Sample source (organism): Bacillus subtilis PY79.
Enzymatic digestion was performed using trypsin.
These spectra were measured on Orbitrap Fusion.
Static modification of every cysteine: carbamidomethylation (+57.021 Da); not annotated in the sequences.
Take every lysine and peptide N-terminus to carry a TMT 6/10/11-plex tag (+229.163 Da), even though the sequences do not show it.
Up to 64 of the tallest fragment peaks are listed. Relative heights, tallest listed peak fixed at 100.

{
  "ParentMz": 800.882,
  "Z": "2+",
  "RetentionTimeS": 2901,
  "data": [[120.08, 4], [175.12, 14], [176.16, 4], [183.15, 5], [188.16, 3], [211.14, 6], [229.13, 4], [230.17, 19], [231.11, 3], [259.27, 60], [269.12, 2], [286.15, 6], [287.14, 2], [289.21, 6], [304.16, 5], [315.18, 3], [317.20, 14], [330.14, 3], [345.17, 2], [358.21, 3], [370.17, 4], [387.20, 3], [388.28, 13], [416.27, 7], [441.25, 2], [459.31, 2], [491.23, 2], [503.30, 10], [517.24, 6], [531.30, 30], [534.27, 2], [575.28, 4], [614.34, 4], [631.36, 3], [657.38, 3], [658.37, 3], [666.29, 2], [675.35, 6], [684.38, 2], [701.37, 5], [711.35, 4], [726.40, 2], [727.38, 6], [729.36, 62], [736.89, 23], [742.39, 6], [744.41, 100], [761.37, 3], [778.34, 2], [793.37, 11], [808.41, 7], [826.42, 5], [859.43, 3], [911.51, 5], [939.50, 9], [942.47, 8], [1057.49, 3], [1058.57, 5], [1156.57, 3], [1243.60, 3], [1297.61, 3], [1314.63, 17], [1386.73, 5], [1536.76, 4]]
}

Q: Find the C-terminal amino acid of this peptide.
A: Arginine, written R.

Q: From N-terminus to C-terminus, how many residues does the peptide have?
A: Number of residues: 11.

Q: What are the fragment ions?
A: 120.08 (immonium F), 175.12 (y1+), 230.17 (intact tag), 286.15 (y2-H2O+), 287.14 (y2-NH3+), 289.21 (a1+), 304.16 (y2+), 317.20 (b1+), 358.21 (internal PIF), 387.20 (y3-CH4SO+), 388.28 (a2+), 416.27 (b2+), 503.30 (a3+), 531.30 (b3+), 534.27 (y4-CH4SO+), 614.34 (b4-CH4SO+), 711.35 (y5+), 729.36 (b5-CH4SO+), 744.41 (y6-CH4SO+), 793.37 (b5+), 808.41 (y6+), 826.42 (b6-CH4SO+), 859.43 (y7-CH4SO+), 939.50 (b7-CH4SO+), 1297.61 (b9+)

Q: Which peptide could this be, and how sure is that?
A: SVDM(ox)DPIFM(ox)ER [99%]

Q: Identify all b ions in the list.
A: b1, b2, b3, b5 and b9.